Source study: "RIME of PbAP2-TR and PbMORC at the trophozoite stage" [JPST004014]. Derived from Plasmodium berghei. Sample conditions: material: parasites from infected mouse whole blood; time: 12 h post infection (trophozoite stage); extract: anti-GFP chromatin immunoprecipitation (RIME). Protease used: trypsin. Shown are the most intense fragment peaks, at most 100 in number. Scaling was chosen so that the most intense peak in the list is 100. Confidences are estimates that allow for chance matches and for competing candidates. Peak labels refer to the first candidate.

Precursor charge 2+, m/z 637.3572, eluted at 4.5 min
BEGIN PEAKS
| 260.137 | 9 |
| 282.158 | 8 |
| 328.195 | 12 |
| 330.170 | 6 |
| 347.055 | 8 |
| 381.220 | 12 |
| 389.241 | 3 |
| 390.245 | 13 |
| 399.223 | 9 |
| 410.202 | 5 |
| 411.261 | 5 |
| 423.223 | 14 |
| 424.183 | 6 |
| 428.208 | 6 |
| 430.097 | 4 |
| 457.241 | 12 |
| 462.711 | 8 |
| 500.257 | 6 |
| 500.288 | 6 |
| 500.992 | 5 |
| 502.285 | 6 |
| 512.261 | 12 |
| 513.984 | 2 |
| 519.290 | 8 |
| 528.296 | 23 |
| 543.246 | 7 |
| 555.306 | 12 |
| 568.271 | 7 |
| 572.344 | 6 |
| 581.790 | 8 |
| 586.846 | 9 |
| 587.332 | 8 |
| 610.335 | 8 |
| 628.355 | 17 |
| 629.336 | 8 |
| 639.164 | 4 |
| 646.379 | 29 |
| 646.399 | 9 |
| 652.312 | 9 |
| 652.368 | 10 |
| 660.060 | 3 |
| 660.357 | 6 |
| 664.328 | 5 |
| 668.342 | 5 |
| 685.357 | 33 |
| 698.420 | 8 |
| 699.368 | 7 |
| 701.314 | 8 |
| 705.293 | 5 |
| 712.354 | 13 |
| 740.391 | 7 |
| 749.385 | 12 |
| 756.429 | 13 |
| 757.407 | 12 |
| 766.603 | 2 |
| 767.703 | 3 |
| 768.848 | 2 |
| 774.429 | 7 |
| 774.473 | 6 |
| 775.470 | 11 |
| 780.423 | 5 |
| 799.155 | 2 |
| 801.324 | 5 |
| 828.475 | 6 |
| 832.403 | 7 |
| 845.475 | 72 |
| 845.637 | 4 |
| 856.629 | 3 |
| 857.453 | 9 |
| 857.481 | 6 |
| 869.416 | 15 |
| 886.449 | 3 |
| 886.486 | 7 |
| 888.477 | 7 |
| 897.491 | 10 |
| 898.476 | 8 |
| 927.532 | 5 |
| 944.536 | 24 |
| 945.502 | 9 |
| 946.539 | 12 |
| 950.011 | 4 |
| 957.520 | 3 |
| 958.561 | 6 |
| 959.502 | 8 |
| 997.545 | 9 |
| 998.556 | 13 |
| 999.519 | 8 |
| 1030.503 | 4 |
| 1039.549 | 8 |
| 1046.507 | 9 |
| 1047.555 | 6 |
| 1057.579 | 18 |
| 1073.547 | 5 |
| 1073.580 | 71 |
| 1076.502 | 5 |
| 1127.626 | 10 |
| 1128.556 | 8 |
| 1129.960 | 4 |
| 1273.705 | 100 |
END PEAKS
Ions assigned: y3 389.241, y5 646.379, y6 774.429, y7 845.475, y8 944.536, y9 1073.580, b3 330.170, b7 756.429, b9 998.556, y6-17 757.407, y9-18^2 528.296, p-18^2 628.355, p 1273.705, internal VEVA 399.223, internal AQKE 457.241
Match: TVEVAQKEIEK (0.99)
Chemical formula: C55H96N14O20
Error: +5.7 ppm
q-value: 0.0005
Protein: PRE-binding protein, putative (PREBP, A0A0Y9YD91)
Protein positions: 852-862
Protein's organism: Plasmodium berghei
Precursor neutral mass: 1272.700 Da